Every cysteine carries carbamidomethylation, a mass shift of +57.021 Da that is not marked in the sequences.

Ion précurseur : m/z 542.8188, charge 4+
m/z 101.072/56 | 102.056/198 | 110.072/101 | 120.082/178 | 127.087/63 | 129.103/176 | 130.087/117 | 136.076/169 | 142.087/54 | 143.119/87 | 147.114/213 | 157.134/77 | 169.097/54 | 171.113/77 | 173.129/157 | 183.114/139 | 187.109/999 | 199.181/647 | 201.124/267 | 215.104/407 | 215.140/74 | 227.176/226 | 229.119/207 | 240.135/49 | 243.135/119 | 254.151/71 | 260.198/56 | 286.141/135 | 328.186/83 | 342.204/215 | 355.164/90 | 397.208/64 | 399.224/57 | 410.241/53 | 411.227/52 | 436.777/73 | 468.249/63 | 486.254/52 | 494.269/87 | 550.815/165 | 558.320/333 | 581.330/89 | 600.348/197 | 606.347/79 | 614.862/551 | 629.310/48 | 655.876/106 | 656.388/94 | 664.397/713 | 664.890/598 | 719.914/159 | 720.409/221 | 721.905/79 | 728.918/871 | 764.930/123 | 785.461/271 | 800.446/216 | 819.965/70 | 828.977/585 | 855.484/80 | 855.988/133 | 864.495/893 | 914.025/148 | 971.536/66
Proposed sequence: ILDVASLEVLNEVNRRSLK - 0.99
Modified residues: none; Precursor error: +6.3 ppm; Share of listed intensity explained: 78%; Cleavages seen: 12 of 18; Source protein: Stalled ribosome sensor GCN1 (GCN1, Q92616); Location: 2635-2653; Species: Homo sapiens; Neutral mass: 2167.246 Da
What each peak is:
187.11,int DV-CO
864.50,y15^2
728.92,y12^2
664.40,y11^2
199.18,a2
828.98,y14^2
614.86,y10^2
215.10,int DV
558.32,y9^2
785.46,y13^2
201.12,int SL
227.18,b2
720.41,y12-NH3^2
342.20,b3
147.11,y1
229.12,int LD
102.06,Imm-E
129.10,y1-H2O
719.91,y12-H2O^2
173.13,int SL-CO
914.03,y16^2
183.11,int SL-H2O
286.14,int DVA
855.99,y15-NH3^2
243.14,int LE
130.09,y1-NH3
581.33,b6-H2O
143.12,int VA-CO
328.19,int LDV
855.48,y15-H2O^2
606.35,y10-NH3^2
171.11,int VA
215.14,int LE-CO
436.78,y7^2
819.97,y14-H2O^2
971.54,y17^2
399.22,int LDVA
260.20,y2
410.24,y10^3

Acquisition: The sample was sourced from Homo sapiens. Digestion enzyme: trypsin. Dissociation method: HCD.